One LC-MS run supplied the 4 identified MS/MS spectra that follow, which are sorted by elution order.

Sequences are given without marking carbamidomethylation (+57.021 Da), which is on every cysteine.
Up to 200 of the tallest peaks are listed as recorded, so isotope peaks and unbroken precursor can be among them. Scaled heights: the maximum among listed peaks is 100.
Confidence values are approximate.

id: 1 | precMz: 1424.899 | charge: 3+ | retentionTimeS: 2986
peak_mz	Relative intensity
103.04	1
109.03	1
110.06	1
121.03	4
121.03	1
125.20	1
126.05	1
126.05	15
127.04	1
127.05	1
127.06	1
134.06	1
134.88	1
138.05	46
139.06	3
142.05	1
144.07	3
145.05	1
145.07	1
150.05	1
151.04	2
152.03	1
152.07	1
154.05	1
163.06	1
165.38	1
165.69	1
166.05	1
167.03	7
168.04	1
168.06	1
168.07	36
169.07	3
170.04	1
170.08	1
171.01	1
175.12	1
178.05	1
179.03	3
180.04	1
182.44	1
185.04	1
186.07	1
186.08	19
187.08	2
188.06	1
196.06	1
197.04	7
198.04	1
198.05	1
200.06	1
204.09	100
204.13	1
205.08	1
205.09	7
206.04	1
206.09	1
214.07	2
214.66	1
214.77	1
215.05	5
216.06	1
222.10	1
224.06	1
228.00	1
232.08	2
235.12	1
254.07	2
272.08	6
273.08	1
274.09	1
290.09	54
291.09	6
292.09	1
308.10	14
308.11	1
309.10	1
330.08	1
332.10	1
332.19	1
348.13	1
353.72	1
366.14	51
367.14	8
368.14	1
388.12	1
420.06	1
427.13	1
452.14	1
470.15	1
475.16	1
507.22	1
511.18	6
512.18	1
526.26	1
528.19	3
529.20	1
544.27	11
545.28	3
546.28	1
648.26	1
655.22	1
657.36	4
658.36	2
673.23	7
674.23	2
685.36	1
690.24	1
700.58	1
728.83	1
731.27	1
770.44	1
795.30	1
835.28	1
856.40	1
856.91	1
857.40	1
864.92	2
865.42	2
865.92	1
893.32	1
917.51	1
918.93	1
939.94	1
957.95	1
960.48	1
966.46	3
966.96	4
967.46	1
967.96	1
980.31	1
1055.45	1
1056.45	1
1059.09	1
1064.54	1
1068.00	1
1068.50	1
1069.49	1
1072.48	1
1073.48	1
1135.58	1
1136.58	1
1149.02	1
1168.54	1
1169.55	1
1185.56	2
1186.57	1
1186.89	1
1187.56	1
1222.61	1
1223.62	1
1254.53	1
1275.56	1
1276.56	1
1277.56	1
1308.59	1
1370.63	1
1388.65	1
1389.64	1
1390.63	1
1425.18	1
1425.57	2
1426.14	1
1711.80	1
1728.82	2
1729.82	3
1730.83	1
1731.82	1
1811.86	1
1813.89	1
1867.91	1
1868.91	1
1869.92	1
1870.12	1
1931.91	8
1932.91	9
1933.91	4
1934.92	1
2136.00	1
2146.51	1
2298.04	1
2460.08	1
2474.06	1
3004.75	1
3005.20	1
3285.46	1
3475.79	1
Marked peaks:
- y3, 332.19
- y5, 544.27
- y6, 657.36
- y8, 917.51
- y11, 1222.61
- b11, 1185.56
- b11-NH3, 1168.54
- ox HexNAc fragment, 138.05
- ox HexNAc fragment, 144.07
- ox HexNAc-2H2O, 168.07
- ox HexNAc-H2O, 186.08
- ox HexNAc, 204.09
- ox NeuGc-H2O, 290.09
- ox NeuGc, 308.10
- ox HexHexNAc, 366.14
- ox Hex2HexNAc, 528.19
- Y0++, 864.92
- Y1++, 966.46
- Y0, 1728.82
- Y1, 1931.91
- ox HexNAc fragment isotope, 139.06
- ox HexNAc fragment isotope, 145.07
- ox HexNAc-2H2O isotope, 169.07
- ox HexNAc-H2O isotope, 187.08
- ox HexNAc isotope, 205.09
- ox NeuGc-H2O isotope, 291.09
- ox NeuGc-H2O 2nd isotope, 292.09
- ox NeuGc isotope, 309.10
- ox HexHexNAc isotope, 367.14
- ox HexHexNAc 2nd isotope, 368.14
- ox Hex2HexNAc isotope, 529.20
- y5 isotope, 545.28
- y5 2nd isotope, 546.28
- y6 isotope, 658.36
- Y0++ isotope, 865.42
- Y0++ 2nd isotope, 865.92
- Y1++ isotope, 966.96
- Y1++ 2nd isotope, 967.46
- Y1++ 3rd isotope, 967.96
- b11-NH3 isotope, 1169.55
- b11 isotope, 1186.57
- b11 2nd isotope, 1187.56
- y11 isotope, 1223.62
- Y0 isotope, 1729.82
- Y0 2nd isotope, 1730.83
- Y0 3rd isotope, 1731.82
- Y1 isotope, 1932.91
- Y1 2nd isotope, 1933.91
- Y1 3rd isotope, 1934.92
Ranked matches:
1. YTGN[+2543.8526]ASAM[+15.9949]FILPDQGK (90%)

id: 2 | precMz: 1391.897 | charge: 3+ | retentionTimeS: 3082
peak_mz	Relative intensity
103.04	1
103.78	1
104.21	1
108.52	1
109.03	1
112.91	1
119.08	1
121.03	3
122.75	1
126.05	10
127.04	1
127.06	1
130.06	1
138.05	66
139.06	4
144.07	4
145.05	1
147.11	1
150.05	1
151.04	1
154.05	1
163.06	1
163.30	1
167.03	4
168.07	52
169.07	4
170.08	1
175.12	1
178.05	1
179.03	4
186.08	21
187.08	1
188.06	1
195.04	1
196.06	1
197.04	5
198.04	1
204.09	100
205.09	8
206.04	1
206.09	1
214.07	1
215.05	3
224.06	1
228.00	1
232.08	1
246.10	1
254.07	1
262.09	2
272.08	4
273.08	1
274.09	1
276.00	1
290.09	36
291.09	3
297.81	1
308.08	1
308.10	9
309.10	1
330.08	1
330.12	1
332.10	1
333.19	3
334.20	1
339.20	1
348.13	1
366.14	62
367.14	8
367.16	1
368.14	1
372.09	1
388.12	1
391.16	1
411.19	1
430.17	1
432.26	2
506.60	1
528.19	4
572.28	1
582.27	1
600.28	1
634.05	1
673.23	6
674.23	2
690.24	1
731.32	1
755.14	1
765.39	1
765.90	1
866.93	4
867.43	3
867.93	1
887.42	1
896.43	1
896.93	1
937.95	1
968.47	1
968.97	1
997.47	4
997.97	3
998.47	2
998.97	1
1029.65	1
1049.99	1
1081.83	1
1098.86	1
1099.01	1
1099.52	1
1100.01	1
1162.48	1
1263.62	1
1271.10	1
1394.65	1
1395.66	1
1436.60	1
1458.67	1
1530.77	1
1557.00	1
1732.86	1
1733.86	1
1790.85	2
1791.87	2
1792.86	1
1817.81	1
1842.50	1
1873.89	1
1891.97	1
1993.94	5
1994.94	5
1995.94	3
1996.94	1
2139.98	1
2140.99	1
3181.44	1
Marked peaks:
- y2, 333.19
- y3, 432.26
- b2, 262.09
- b6, 600.28
- a6, 572.28
- ox HexNAc fragment, 138.05
- ox HexNAc fragment, 144.07
- ox HexNAc-2H2O, 168.07
- ox HexNAc-H2O, 186.08
- ox HexNAc, 204.09
- ox NeuGc-H2O, 290.09
- ox NeuGc, 308.10
- ox HexHexNAc, 366.14
- ox Hex2HexNAc, 528.19
- Y1++, 997.47
- Y0, 1790.85
- Y1, 1993.94
- int. PAGI, 339.20
- ox HexNAc fragment isotope, 139.06
- ox HexNAc-2H2O isotope, 169.07
- ox HexNAc-H2O isotope, 187.08
- ox HexNAc isotope, 205.09
- ox HexNAc 2nd isotope, 206.09
- ox NeuGc-H2O isotope, 291.09
- ox NeuGc isotope, 309.10
- y2 isotope, 334.20
- ox HexHexNAc isotope, 367.14
- ox HexHexNAc 2nd isotope, 368.14
- Y1++ isotope, 997.97
- Y1++ 2nd isotope, 998.47
- Y1++ 3rd isotope, 998.97
- Y0 isotope, 1791.87
- Y0 2nd isotope, 1792.86
- Y1 isotope, 1994.94
- Y1 2nd isotope, 1995.94
- Y1 3rd isotope, 1996.94
Ranked matches:
1. TCPAGIMGENNTLVWK, glycosylated (about 2383 Da of glycan, composition uncertain) (90%)

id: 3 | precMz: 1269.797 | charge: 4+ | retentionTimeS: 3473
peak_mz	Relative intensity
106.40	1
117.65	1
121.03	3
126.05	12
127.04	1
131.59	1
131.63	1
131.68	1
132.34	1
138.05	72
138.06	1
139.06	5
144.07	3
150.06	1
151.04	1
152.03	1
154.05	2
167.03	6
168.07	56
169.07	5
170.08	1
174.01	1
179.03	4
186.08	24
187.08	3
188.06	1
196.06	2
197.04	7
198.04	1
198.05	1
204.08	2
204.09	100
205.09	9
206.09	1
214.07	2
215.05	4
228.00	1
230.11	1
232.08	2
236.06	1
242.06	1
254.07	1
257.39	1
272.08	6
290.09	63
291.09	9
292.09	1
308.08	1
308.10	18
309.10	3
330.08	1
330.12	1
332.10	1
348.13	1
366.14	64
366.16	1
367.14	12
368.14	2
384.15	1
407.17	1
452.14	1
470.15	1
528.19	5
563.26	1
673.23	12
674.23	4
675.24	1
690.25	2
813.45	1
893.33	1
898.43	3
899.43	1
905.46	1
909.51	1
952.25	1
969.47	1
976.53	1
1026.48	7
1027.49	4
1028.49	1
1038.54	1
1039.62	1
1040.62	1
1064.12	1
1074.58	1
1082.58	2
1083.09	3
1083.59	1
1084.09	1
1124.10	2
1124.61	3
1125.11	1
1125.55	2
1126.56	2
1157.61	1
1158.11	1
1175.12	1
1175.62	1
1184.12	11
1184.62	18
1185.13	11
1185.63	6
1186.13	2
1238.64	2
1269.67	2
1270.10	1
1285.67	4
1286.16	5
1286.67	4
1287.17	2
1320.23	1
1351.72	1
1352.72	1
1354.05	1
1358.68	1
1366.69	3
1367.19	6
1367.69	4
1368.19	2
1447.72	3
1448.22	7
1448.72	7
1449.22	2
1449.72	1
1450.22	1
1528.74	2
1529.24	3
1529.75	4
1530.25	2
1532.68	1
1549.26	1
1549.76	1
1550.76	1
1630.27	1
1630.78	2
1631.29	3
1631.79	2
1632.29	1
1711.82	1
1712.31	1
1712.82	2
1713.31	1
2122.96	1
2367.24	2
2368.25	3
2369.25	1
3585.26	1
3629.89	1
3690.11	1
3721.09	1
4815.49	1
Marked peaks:
- y8, 898.43
- y10, 1026.48
- y11, 1125.55
- y12, 1238.64
- y13, 1351.72
- ox HexNAc fragment, 138.05
- ox HexNAc fragment, 144.07
- ox HexNAc-2H2O, 168.07
- ox HexNAc-H2O, 186.08
- ox HexNAc, 204.09
- ox NeuGc-H2O, 290.09
- ox NeuGc, 308.10
- ox HexHexNAc, 366.14
- ox Hex2HexNAc, 528.19
- Y0++, 1082.58
- Y1++, 1184.12
- Y2++, 1285.67
- Y3++, 1366.69
- Y4++, 1447.72
- Y5++, 1528.74
- Y1, 2367.24
- int. TQ, 230.11
- ox HexNAc fragment isotope, 139.06
- ox HexNAc-2H2O isotope, 169.07
- ox HexNAc-H2O isotope, 187.08
- ox HexNAc isotope, 205.09
- ox HexNAc 2nd isotope, 206.09
- ox NeuGc-H2O isotope, 291.09
- ox NeuGc-H2O 2nd isotope, 292.09
- ox NeuGc isotope, 309.10
- ox HexHexNAc isotope, 367.14
- ox HexHexNAc 2nd isotope, 368.14
- y8 isotope, 899.43
- y10 isotope, 1027.49
- y10 2nd isotope, 1028.49
- Y0++ isotope, 1083.09
- Y0++ 2nd isotope, 1083.59
- Y0++ 3rd isotope, 1084.09
- y11 isotope, 1126.56
- Y1++ isotope, 1184.62
- Y1++ 2nd isotope, 1185.13
- Y1++ 3rd isotope, 1185.63
- Y2++ isotope, 1286.16
- Y2++ 2nd isotope, 1286.67
- Y2++ 3rd isotope, 1287.17
- y13 isotope, 1352.72
- Y3++ isotope, 1367.19
- Y3++ 2nd isotope, 1367.69
- Y3++ 3rd isotope, 1368.19
- Y4++ isotope, 1448.22
- Y4++ 2nd isotope, 1448.72
- Y4++ 3rd isotope, 1449.22
- Y5++ isotope, 1529.24
- Y5++ 2nd isotope, 1529.75
- Y5++ 3rd isotope, 1530.25
- Y1 isotope, 2368.25
- Y1 2nd isotope, 2369.25
Ranked matches:
1. VNGTLTQVLLVGAPTHDDVSK carrying about 2910 Da of N-glycan of unsettled composition, taking the precursor as the M+2 isotope peak (90%)

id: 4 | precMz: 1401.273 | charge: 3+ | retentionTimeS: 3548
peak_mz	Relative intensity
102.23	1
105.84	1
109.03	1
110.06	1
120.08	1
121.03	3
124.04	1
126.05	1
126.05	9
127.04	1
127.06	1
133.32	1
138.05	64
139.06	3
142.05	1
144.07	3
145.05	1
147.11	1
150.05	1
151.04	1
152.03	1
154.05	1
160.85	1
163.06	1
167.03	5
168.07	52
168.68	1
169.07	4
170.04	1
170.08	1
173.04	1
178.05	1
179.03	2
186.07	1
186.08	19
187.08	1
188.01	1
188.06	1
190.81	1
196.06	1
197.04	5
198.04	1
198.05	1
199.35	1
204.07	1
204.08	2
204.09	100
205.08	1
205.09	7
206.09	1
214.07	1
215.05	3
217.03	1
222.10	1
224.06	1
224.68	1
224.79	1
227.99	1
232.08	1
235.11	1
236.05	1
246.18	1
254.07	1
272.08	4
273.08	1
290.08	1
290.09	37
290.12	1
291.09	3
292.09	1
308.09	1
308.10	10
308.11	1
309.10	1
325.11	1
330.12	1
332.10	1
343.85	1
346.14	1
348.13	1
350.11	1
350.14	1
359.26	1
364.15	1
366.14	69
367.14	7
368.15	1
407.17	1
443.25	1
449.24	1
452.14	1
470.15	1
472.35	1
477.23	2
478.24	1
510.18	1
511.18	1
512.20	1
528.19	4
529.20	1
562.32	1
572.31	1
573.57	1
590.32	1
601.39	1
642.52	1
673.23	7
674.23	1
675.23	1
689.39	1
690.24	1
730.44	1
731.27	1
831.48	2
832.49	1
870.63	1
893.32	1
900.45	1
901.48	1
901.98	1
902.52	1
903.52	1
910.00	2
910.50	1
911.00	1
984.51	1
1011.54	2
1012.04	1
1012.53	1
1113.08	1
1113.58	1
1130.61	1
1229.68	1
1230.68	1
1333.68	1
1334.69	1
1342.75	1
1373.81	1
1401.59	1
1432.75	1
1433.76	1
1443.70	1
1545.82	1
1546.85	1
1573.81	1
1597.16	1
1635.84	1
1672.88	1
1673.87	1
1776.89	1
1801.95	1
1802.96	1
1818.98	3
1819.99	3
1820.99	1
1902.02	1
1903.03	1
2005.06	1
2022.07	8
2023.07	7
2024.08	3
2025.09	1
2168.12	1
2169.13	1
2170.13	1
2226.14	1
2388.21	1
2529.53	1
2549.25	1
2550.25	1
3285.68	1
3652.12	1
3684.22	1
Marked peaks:
- y7, 831.48
- y8, 902.52
- b3, 364.15
- b4, 477.23
- b5, 590.32
- a4, 449.24
- a5, 562.32
- ox HexNAc fragment, 138.05
- ox HexNAc fragment, 144.07
- ox HexNAc-2H2O, 168.07
- ox HexNAc-H2O, 186.08
- ox HexNAc, 204.09
- ox NeuGc-H2O, 290.09
- ox NeuGc, 308.10
- ox HexHexNAc, 366.14
- ox Hex2HexNAc, 528.19
- Y0++, 910.00
- Y1++, 1011.54
- Y0, 1818.98
- Y1, 2022.07
- int. SELI, 443.25
- ox HexNAc fragment isotope, 139.06
- ox HexNAc-2H2O isotope, 169.07
- ox HexNAc-H2O isotope, 187.08
- ox HexNAc isotope, 205.09
- ox HexNAc 2nd isotope, 206.09
- ox NeuGc-H2O isotope, 291.09
- ox NeuGc-H2O 2nd isotope, 292.09
- ox NeuGc isotope, 309.10
- ox HexHexNAc isotope, 367.14
- ox HexHexNAc 2nd isotope, 368.15
- b4 isotope, 478.24
- ox Hex2HexNAc isotope, 529.20
- y7 isotope, 832.49
- y8 isotope, 903.52
- Y0++ isotope, 910.50
- Y0++ 2nd isotope, 911.00
- Y1++ isotope, 1012.04
- Y1++ 2nd isotope, 1012.53
- Y0 isotope, 1819.99
- Y0 2nd isotope, 1820.99
- Y1 isotope, 2023.07
- Y1 2nd isotope, 2024.08
- Y1 3rd isotope, 2025.09
Ranked matches:
1. FSELIVNNATEELLVK carrying about 2383 Da of N-glycan of unsettled composition (90%)

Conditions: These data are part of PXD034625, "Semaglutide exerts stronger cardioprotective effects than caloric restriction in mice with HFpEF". The sample was prepared from Mus musculus. The sample: material: blood plasma. Peptides were generated by digestion with trypsin. Fragmented by HCD.